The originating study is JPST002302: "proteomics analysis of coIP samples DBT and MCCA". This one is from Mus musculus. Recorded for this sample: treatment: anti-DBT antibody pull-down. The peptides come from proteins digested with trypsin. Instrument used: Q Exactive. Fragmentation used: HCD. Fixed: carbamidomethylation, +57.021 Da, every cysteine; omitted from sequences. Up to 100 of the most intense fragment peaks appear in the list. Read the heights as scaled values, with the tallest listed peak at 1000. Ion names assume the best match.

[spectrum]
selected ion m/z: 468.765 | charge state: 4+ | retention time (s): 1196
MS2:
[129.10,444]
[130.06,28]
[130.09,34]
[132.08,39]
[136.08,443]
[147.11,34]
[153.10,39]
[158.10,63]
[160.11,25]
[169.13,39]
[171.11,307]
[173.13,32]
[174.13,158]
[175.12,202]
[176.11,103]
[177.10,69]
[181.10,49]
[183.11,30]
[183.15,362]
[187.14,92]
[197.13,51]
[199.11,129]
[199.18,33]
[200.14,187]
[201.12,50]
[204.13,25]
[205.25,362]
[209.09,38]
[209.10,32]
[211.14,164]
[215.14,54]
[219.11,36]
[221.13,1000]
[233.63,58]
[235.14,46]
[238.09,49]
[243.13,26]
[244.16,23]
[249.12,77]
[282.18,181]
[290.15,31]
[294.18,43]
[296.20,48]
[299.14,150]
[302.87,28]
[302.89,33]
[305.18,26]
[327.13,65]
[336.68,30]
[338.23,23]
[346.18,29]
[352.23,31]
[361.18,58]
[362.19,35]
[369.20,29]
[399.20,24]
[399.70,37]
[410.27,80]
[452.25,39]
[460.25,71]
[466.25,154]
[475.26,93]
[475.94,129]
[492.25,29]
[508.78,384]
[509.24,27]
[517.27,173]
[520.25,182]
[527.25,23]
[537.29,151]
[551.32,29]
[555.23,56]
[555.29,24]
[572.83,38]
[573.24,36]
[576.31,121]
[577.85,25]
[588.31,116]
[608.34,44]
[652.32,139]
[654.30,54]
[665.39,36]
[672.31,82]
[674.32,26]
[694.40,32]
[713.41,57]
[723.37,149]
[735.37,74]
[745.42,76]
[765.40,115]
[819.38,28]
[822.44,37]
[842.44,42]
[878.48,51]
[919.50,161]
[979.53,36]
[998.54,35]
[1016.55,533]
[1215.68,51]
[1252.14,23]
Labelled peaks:
175.12 → y1
290.15 → y2
475.26 → y4
576.31 → y5
723.37 → y6
362.19 → y6^2
822.44 → y7
919.50 → y8
460.25 → y8^2
1016.55 → y9
508.78 → y9^2
572.83 → y10^2
1215.68 → y11
608.34 → y11^2
713.41 → y13^2
475.94 → y13^3
249.12 → b2
346.18 → b3
998.54 → y9-H2O
221.13 → a2
282.18 → internal PIA
294.18 → internal PPV
410.27 → internal PIAK
Top hit: TFPTPIAKPPVFTGKDR
Confidence: confident
Elemental formula: C88H138N22O23
Theoretical neutral mass: 1871.0305 Da
Backbone bonds with an ion: 13 of 16
From protein: Lipoamide acyltransferase component of branched-chain alpha-keto acid dehydrogenase complex, mitochondrial (Dbt, P53395)
Position in protein: 236-252
Apparently also in the isolation window: YYVTIIDAPGHR/3 at m/z 468.91, with b2 327.13, y3 369.20, y4 466.25, b4 527.25, y5 537.29, y6 652.32, y7 765.40, y8 878.48, y9 979.53